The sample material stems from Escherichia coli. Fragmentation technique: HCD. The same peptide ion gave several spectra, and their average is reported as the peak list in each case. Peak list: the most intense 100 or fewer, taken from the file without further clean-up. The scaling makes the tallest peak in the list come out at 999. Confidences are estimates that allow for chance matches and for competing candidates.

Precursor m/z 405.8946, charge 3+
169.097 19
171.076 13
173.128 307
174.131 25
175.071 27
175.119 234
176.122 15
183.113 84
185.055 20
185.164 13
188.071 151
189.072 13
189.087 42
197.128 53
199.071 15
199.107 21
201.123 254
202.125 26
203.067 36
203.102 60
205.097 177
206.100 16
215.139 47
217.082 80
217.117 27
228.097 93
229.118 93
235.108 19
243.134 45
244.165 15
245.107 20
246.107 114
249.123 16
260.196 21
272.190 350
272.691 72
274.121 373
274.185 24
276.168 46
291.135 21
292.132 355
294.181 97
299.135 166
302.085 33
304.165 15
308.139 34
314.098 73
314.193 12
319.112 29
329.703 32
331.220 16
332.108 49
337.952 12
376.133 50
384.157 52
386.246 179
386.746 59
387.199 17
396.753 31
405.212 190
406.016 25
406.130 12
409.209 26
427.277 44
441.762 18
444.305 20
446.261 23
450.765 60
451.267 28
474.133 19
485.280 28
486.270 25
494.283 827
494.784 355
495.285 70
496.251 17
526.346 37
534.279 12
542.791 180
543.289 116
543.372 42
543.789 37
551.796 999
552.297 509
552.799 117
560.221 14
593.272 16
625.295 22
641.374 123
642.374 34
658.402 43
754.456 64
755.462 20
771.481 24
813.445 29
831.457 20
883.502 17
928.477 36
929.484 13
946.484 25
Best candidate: IDSEIDVLRR, probability 0.99
Molecular formula: C51H90N16O18; Share of listed intensity explained: 64%; Cleavages seen: 9 of 9; Order taken from the database: none
Peak identities: y1+ = 175.119, y2+ = 331.220, y3+ = 444.305, y4+ = 543.372, y4++ = 272.190, y5+ = 658.402, y5++ = 329.703, y6+ = 771.481, y6++ = 386.246, y7++ = 450.765, y8++ = 494.283, y9++ = 551.796, b2+ = 229.118, y2-NH3+ = 314.193, y3-NH3+ = 427.277, y4-NH3+ = 526.346, y5-NH3+ = 641.374, y6-NH3+ = 754.456, y7-NH3+ = 883.502, y7-H2O++ = 441.762, y8-H2O++ = 485.280, y9-H2O++ = 542.791, a2+ = 201.123, internal DS-CO = 175.071, internal DS-H2O = 185.055, internal SE-CO = 189.087, internal SE-H2O = 199.071, internal DS = 203.067, internal EI-CO = 215.139, internal SE = 217.082, internal EI = 243.134, internal DSE-H2O = 314.098, internal DSE = 332.108, y1+ isotope = 176.122, a2+ isotope = 202.125, y4++ isotope = 272.691, y6++ isotope = 386.746, y7++ isotope = 451.267, y8++ isotope = 494.784, y8++ 2nd isotope = 495.285, y9-H2O++ isotope = 543.289, y9-H2O++ 2nd isotope = 543.789, y9++ isotope = 552.297, y9++ 2nd isotope = 552.799, y5-NH3+ isotope = 642.374, y6-NH3+ isotope = 755.462